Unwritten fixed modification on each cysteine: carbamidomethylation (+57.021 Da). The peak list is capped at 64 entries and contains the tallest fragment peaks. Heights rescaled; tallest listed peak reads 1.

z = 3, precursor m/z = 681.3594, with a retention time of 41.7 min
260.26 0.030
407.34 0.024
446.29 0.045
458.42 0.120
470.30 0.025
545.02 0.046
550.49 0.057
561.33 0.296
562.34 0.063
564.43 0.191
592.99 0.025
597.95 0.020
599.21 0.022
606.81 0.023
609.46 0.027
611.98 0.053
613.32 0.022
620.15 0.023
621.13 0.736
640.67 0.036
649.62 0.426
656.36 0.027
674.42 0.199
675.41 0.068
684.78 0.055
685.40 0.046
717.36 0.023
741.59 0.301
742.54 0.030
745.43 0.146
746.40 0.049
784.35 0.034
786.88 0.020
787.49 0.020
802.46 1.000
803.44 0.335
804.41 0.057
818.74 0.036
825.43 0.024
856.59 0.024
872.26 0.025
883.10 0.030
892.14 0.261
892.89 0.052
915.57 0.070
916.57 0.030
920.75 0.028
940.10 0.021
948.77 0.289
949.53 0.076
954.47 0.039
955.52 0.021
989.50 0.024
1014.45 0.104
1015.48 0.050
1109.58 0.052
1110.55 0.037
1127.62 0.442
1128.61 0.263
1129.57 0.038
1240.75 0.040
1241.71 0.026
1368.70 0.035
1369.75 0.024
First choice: VSIGLENADDLIGALDDALK (0.99)
Modified residues: none
Formula: C88H148N22O33
Mass error: -0.8 ppm
Explained intensity: 83%
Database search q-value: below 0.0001
Peaks accounted for: y2 at 260.26; y4 at 446.29; y9 2+ at 458.42; b5 at 470.30; y5 at 561.33; y5 iso1 at 562.34; b11 2+ at 564.43; b12 2+ at 621.13; b13 2+ at 649.62; y6 at 674.42; y6 iso1 at 675.41; b15 2+ at 741.59; y7 at 745.43; y7 iso1 at 746.40; y15 2+ at 786.88; y8 at 802.46; y8 iso1 at 803.44; b17 2+ at 856.59; b18 2+ at 892.14; y9 at 915.57; y9 iso1 at 916.57; b19 2+ at 948.77; b10 at 1014.45; b10 iso1 at 1015.48; b11-H2O at 1109.58; b11 at 1127.62; b11 iso1 at 1128.61; b12 at 1240.75; b14 at 1368.70; b14 iso1 at 1369.75

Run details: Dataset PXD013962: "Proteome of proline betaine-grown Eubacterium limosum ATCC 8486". Organism(s): Eubacterium limosum. Experimental condition: strain: ATCC 8486; material: cells; medium: defined medium with 50 mM proline betaine; treatment: growth substrate proline betaine. The sample was digested using trypsin. Run on Orbitrap Fusion. Expect fragment mass errors of up to 0.5 m/z.